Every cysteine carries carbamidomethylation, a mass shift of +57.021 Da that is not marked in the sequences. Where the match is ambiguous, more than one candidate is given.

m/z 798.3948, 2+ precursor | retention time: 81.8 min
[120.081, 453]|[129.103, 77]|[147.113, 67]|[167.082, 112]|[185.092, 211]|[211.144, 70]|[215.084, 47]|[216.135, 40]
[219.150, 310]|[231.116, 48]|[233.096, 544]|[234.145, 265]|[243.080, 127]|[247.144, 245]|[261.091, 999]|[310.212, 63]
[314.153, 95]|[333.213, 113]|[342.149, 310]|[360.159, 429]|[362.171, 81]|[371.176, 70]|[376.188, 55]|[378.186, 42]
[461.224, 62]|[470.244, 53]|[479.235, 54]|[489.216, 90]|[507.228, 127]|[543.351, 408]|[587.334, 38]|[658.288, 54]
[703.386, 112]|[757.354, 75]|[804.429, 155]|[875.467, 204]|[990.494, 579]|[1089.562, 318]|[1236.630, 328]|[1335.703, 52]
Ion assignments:
- y1, 147.113
- y2, 234.145
- y3, 333.213
- y5, 543.351
- y6, 703.386
- y7, 804.429
- y8, 875.467
- y9, 990.494
- y10, 1089.562
- y11, 1236.630
- y12, 1335.703
- b2, 261.091
- b3, 360.159
- b4, 507.228
- y1-H2O, 129.103
- y2-H2O, 216.135
- b2-H2O, 243.080
- b3-H2O, 342.149
- b4-H2O, 489.216
- a2, 233.096
- a4, 479.235
- internal-PL, 211.144
- internal-VF-CO, 219.150
- internal-MV, 231.116
- internal-VF, 247.144
- internal-PLV, 310.212
- internal-FVD, 362.171
- internal-CPL, 371.176
- internal-MVF, 378.186
- internal-CPLV, 470.244
- imm F, 120.081
Hits:
- EMVFVDATCPLVSK (secure, 99%)
Calculated mass: 1594.7735 Da
Mass error: +1.0 ppm
Share of listed intensity explained: 90%
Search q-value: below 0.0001
Source protein: 4-hydroxy-3-methylbut-2-enyl diphosphate reductase (ispH, A1B842)
Precursor neutral mass: 1594.775 Da

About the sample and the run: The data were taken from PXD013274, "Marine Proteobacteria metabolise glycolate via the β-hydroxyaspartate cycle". The material is from Paracoccus denitrificans PD1222. Conditions of this sample: strain: PD1222; material: cells; time: mid-exponential phase; extract: SDS lysate, tryptic peptides (SP3). Enzymatic digestion was performed using trypsin. Spectra from Q Exactive.